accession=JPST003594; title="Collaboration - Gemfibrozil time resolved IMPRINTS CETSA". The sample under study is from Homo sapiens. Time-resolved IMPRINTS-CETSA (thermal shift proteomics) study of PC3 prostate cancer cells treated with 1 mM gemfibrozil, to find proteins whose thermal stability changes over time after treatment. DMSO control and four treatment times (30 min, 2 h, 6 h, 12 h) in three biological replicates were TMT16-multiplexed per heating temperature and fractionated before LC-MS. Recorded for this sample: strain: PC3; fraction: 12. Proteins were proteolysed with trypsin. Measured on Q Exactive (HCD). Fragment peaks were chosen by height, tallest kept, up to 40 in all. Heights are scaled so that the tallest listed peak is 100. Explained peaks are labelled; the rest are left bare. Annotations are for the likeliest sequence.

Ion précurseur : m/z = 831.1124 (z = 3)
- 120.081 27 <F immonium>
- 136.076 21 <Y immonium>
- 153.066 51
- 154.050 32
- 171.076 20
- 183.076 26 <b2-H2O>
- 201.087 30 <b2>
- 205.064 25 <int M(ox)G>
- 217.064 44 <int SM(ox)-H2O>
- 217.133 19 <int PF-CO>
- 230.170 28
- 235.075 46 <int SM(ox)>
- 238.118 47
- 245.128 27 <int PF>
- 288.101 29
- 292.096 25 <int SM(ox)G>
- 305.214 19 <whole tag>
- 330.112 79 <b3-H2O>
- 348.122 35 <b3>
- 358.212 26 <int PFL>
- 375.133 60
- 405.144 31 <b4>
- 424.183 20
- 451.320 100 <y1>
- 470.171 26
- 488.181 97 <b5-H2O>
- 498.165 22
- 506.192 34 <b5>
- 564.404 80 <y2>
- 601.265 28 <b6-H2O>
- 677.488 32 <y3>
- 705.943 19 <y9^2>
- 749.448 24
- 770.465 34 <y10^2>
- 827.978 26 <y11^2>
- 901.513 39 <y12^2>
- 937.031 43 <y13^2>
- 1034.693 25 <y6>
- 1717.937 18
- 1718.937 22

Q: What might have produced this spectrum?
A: {"(ac)-ASM(ox)GTLAFDEYGRPFLIIK(tmtpro)": "firm, 99%"}

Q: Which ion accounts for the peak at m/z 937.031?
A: The ion y13^2 gives the peak at m/z 937.031; it corresponds to the last 13 residues (AFDEYGRPFLIIK), charge 2+.

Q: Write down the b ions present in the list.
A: b2, b3, b4 and b5.